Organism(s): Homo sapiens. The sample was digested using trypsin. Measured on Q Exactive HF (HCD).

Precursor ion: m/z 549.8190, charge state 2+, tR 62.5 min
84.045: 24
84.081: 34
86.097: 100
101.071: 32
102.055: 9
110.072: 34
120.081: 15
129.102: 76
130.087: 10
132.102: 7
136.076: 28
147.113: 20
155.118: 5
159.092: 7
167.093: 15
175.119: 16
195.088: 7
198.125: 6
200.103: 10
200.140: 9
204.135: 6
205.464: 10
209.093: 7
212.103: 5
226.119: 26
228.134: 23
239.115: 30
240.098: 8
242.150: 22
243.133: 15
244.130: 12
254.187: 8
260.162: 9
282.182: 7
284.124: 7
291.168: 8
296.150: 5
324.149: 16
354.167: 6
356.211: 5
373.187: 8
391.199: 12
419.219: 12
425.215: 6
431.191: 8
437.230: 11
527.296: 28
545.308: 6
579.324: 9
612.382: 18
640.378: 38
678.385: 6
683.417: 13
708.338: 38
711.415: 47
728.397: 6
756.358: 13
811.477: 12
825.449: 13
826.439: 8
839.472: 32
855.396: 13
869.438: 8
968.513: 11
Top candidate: RIEQIAQQL [0.99]
Modified residues: none
Elemental formula: C47H83N15O15
Monoisotopic mass: 1097.6193 Da
Matched intensity: 38%
Bonds covered: 5 of 8
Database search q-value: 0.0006
From protein: General transcription and DNA repair factor IIH helicase subunit XPD (ERCC2, P18074)
Protein positions: 752-760
Species: Homo sapiens
Ions assigned: 84.045 -> Imm-E-H2O | 86.097 -> Imm-L/I | 101.071 -> Imm-Q | 102.055 -> Imm-E | 132.102 -> y1+ | 242.150 -> y2-H2O+ | 243.133 -> y2-NH3+ | 260.162 -> y2+ | 356.211 -> b6++ | 527.296 -> b4+ | 612.382 -> a5+ | 640.378 -> b5+ | 683.417 -> a6+ | 711.415 -> b6+ | 811.477 -> a7+ | 839.472 -> b7+